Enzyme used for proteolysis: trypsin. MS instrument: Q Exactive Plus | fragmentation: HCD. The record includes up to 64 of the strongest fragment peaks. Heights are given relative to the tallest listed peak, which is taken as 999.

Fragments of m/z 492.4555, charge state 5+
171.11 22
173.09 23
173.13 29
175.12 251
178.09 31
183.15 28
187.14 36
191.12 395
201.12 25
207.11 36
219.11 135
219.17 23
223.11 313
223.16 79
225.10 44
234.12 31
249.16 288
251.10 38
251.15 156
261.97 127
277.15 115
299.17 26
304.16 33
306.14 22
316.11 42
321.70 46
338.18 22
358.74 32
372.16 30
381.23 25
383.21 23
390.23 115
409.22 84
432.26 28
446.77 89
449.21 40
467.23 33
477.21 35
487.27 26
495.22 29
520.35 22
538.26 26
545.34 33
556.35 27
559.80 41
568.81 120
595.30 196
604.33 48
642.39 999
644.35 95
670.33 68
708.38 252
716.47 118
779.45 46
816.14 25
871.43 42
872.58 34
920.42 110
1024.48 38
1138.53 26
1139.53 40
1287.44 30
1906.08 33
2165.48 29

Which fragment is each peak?
y1+ +R (175.12); y2+ +E (304.16); y3+ +K (432.26); y4+ +L (545.34); y5+ +P (642.39); y5++ (321.70); y6+ +H (779.45); y6++ (390.23); y7++ +L (446.77); y9++ +ED (568.81); y10++ +A (604.33); b2+ +AF (219.11); b3+ +S (306.14); b9+ (1024.48); b10+ +N (1138.53); y6-H2O++ (381.23); y9-H2O++ (559.80); a2+ (191.12); SY-CO internal (223.11); HL-CO internal (223.16); SH internal (225.10); SY internal (251.10); HL internal (251.15); LAN internal (299.17); AED internal (316.11); SHL internal (338.18); FSH internal (372.16); SHLA internal (409.22); EDLH internal (495.22)

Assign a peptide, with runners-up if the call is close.
AFSYFSHLANIAEDLHPLKER, 99%

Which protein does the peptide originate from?
Phosphoenolpyruvate carboxylase (ppc, A0A9W6LQN1, Methylocystis echinoides), residues 93 to 113.

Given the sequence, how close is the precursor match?
Calc. m/z 492.4561, error -1.2 ppm.

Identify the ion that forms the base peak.
m/z 642.39 is y5+: the last 5 residues (PLKER), charge 1+.

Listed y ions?
y1, y2, y3, y4, y5, y6, y7, y9 and y10.